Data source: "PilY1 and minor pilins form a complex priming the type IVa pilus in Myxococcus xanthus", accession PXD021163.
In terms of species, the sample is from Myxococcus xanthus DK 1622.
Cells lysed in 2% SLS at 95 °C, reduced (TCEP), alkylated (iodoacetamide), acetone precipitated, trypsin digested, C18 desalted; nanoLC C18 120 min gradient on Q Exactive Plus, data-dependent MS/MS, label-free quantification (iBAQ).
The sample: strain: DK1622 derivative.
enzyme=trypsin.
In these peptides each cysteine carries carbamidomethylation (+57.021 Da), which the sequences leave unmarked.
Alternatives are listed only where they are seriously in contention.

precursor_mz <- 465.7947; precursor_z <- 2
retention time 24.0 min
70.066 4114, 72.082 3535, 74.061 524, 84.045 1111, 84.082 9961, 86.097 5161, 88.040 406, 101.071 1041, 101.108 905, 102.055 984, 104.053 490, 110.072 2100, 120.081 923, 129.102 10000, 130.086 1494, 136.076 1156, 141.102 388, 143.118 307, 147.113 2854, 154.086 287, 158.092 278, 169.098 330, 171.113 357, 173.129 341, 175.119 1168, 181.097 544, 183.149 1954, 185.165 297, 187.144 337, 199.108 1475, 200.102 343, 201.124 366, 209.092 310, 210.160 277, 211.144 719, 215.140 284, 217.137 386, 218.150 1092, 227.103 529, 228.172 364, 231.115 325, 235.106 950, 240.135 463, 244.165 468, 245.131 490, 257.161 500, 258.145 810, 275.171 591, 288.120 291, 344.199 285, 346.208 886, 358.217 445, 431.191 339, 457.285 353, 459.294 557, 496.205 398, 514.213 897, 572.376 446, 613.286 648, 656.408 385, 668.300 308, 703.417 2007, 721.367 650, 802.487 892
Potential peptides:
  KVMLLAQK (prob. 99%)
Modifications: none; Molecular formula: C42H79N11O10S; Calculated monoisotopic mass: 929.5732 Da; Precursor error: +1.8 ppm; Explained intensity: 62%; Cleavages seen: 7 of 7; Protein: Outer membrane protein, OmpH family (MXAN_4727, Q1D384); Protein positions: 101-108; Residues whose order the peaks leave open: none
Assignments: 147.113 y_1+ | 275.171 y_2+ | 346.208 y_3+ | 459.294 y_4+ | 572.376 y_5+ | 703.417 y_6+ | 802.487 y_7+ | 228.172 b_2+ | 129.102 y_1-H2O+ | 130.086 y_1-NH3+ | 257.161 y_2-H2O+ | 258.145 y_2-NH3+ | 210.160 b_2-H2O+ | 211.144 b_2-NH3+ | 101.108 a_1+ | 457.285 prec-NH3++ | 344.199 internal VML | 358.217 internal MLL | 72.082 imm. V | 84.045 imm. Q-NH3 | 84.082 imm. K-NH3 | 86.097 imm. L/I | 101.071 imm. Q | 104.053 imm. M